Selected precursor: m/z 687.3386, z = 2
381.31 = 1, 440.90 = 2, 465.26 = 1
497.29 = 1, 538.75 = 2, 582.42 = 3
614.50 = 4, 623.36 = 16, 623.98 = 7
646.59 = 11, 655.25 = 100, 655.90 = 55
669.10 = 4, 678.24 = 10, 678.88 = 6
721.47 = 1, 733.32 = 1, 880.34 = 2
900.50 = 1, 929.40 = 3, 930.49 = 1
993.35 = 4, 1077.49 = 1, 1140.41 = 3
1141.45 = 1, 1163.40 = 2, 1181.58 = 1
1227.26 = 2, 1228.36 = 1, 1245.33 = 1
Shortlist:
1. RPM[Oxidation]NAFM[Oxidation]IFSK (0.99)
Molecular formula: C61H96N16O16S2; Calculated mass: 1372.6632 Da; Backbone bonds with an ion: 5 of 10; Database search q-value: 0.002; Protein match: Protein capicua homolog (CIC, Q96RK0); Location: 1111-1121; Organism: Homo sapiens; Observed mass: 1372.663 Da; Order taken from the database: R1-F6
Peak identities: 614.50 [b10++] | 623.36 [y5-H2O] | 678.24 [p-H2O++] | 733.32 [b6] | 880.34 [b7] | 993.35 [b8] | 1140.41 [b9] | 1141.45 [b9 M+1]

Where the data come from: Organism(s): Homo sapiens. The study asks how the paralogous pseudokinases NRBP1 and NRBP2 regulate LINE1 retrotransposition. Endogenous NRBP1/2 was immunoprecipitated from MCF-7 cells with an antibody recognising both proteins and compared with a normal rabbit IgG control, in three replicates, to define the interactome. Recorded for this sample: strain: MCF-7; material: cells; extract: immunoprecipitate, in-gel trypsin digest. Proteolysis was carried out with trypsin. MS2 resolution: low (0.5 m/z tolerance).